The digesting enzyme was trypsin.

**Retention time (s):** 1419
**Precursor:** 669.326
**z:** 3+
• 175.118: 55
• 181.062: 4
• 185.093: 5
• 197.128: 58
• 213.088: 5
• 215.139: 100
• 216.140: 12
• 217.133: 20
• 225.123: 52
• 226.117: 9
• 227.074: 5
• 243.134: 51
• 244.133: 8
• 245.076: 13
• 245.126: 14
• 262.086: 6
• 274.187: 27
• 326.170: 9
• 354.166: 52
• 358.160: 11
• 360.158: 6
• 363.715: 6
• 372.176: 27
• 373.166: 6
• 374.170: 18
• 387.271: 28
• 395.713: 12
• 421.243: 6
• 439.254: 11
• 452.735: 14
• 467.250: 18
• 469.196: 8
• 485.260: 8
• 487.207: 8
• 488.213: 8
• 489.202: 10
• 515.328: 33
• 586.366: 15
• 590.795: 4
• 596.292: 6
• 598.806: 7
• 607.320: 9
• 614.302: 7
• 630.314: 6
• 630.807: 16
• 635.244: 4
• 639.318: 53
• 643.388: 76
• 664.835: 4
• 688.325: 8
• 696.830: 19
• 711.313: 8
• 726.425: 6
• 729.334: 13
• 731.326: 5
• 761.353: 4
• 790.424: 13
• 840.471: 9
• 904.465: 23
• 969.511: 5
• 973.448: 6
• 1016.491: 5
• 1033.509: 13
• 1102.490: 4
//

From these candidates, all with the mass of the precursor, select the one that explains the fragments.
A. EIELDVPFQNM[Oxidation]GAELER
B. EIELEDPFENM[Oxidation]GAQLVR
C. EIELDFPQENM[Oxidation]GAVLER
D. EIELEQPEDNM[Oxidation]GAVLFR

B, i.e. EIELEDPFENM[Oxidation]GAQLVR.

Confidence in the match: near certain, 99%
Fragment assignments: 215.139 [a2+]; 643.388 [y6+]; 175.118 [y1+]; 639.318 [y11++]; 225.123 [b2-H2O+]; 354.166 [b3-H2O+]; 243.134 [b2+]; 515.328 [y4+]; 387.271 [y3+]; 274.187 [y2+]; 372.176 [b3+]; 904.465 [y8+]; 217.133 [internal-PF-CO]; 696.830 [y12++]; 467.250 [b4-H2O+]; 374.170 [internal-PFE]; 630.807 [y11-NH3++]; 586.366 [y5+]; 452.735 [y8++]; 245.126 [internal-PF]; 1033.509 [y9+]; 729.334 [b6+]; 245.076 [internal-ED]; 790.424 [y7+]; 216.140 [a2+ M+1]; 395.713 [y7++]; 358.160 [internal-LED]; 840.471 [y8-CH4SO+]; 607.320 [y11-CH4SO++]; 488.213 [internal-PFEN]; 688.325 [y12-NH3++]; 485.260 [b4+]; 711.313 [b6-H2O+]; 614.302 [b5+]; 630.314 [y11-H2O++]; 360.158 [internal-DPF]; 596.292 [b5-H2O+]; 262.086 [internal-NM[Oxidation]]; 726.425 [y7-CH4SO+]; 973.448 [b8+]; 363.715 [y7-CH4SO++]; 213.088 [internal-DP]; 969.511 [y9-CH4SO+]; 185.093 [internal-DP-CO]; 761.353 [y13++]; 635.244 [internal-PFENM[Oxidation]]; 590.795 [y10++]; 664.835 [y12-CH4SO++]; 1102.490 [b9+]